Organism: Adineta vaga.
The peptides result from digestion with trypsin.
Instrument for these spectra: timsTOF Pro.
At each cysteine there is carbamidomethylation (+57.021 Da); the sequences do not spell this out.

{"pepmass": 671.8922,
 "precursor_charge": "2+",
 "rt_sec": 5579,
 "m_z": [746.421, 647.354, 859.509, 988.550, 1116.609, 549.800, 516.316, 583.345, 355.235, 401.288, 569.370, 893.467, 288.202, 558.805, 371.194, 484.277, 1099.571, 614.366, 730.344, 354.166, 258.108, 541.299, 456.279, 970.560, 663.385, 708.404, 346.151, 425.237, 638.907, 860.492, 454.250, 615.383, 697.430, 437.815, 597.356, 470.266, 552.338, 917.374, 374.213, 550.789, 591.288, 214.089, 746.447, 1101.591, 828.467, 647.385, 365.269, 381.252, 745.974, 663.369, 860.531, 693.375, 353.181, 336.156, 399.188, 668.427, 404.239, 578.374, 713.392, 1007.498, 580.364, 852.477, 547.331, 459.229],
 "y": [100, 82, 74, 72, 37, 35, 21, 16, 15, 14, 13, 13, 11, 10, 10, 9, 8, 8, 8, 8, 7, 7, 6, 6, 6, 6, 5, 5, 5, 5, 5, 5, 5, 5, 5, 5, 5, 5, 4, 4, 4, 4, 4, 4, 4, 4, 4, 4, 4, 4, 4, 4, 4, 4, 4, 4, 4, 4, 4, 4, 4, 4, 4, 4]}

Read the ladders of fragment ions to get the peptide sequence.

Given a precursor m/z of 671.8922 and a charge of 2+, the neutral mass equals 1341.770 Da.

y ions: C-terminus first, starting mass water plus a proton (19.018):
y2 288.202: +269.184 = perhaps L/I + R (order unknown)
y3 401.288: +113.086 = L/I
y4 516.316: +115.028 = D
y5 647.354: +131.038 = M
y6 746.421: +99.067 = V
y7 859.509: +113.088 = L/I
y8 988.550: +129.041 = E
y9 1116.609: +128.059 = Q
Gap between the last y ion and the whole peptide (MH+): 226.17 = a gap consistent with L/I + L/I

b ladder from the N-terminus, baseline proton = 1.007:
b? 355.235: +354.228 = residues not identified by this step
b? 484.277: +129.042 = E
b? 597.356: +113.079 = L/I

That gives [gap 226.17]QELVMDL[gap 269.184]; these steps do not settle the rest. Mass does not tell L from I, so L stands for either.

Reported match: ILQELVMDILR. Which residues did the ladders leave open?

IL weighs 226.168, for the gap of 226.17.
LR weighs 269.185, for the gap of 269.184.
The peptide's calculated mass is 1341.769 Da.

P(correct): 0.99
Annotated peaks:
mz,ion
258.108,internal QE
288.202,y2
353.181,internal LQE-H2O
355.235,b3
371.194,internal LQE
401.288,y3
456.279,a4
459.229,internal LVMD
484.277,b4
516.316,y4
549.800,y9-H2O 2+
558.805,y9 2+
597.356,b5
647.354,y5
663.385,precursor-NH3 2+
746.421,y6
859.509,y7
988.550,y8
1099.571,y9-NH3
1116.609,y9